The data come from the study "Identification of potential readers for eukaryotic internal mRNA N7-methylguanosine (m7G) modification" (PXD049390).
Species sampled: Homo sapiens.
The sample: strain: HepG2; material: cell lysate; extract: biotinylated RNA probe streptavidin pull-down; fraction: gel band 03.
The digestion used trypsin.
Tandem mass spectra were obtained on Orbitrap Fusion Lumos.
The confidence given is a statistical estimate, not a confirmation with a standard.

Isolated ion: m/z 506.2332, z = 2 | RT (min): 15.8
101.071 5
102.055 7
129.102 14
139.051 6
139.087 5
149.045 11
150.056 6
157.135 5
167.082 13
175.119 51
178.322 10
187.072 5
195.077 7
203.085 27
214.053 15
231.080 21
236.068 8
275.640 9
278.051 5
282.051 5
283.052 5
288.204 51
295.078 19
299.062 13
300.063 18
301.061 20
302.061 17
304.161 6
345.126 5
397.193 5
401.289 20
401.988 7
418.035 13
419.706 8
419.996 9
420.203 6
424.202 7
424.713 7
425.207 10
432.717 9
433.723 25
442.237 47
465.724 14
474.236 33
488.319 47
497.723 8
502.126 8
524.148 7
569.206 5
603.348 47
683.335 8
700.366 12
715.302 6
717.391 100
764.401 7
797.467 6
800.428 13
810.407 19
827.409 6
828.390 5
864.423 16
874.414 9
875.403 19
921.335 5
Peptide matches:
1. M[Oxidation]M[Oxidation]NDSILR [secure]
PTMs: oxidation on M1 and oxidation on M2
Explained intensity: 49%
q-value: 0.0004
Protein match: Antiviral innate immune response receptor RIG-I (RIGI, O95786)
Protein positions: 760-767
Ion assignments: 717.391 y6 | 288.204 y2 | 175.119 y1 | 603.348 y5 | 488.319 y4 | 474.236 precursor-CH4SO^2 | 231.080 b2-CH4SO | 401.289 y3 | 295.078 b2 | 864.423 y7 | 800.428 y7-CH4SO | 700.366 y6-NH3 | 432.717 y7^2 | 497.723 precursor-NH3^2 | 424.202 y7-NH3^2 | 524.148 b4 | 345.126 b3-CH4SO